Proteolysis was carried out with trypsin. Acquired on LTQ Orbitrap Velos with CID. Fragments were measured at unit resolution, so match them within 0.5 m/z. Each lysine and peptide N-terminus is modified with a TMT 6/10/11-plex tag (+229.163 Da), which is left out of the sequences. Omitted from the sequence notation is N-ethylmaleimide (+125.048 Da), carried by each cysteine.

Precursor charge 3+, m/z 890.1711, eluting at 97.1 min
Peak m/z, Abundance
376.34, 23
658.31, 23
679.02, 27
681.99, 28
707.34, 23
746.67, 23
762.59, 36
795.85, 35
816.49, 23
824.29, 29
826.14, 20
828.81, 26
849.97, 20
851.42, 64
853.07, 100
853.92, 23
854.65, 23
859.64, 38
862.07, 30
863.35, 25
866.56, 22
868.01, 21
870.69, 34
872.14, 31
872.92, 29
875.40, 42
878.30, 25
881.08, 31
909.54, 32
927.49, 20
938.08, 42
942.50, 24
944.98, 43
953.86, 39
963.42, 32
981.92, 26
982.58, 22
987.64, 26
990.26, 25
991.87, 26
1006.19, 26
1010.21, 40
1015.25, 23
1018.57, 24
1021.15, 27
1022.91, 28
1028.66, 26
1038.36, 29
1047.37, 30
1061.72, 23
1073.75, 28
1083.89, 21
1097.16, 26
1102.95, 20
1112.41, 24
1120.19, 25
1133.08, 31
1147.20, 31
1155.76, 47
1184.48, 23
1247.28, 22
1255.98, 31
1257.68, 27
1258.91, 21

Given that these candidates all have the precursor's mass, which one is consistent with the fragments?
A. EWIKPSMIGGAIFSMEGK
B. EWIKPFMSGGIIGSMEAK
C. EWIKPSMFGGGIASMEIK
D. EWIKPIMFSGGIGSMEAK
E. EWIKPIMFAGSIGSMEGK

EWIKPIMFSGGIGSMEAK, option D. Matches (b and y ions) = 9 for A, 14 for B, 8 for C, 18 for D and 11 for E.

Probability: 99%
Matched peaks: y1 = 376.34, b3 = 658.31, b7^2+ = 679.02, y4 = 707.34, b9^2+ = 795.85, y6 = 851.42, b11^2+ = 853.07, b12^2+ = 909.54, b13^2+ = 938.08, b14^2+ = 981.92, a4 = 987.64, y15^2+ = 1006.19, b15^2+ = 1047.37, b17^2+ = 1147.20, y17^2+ = 1155.76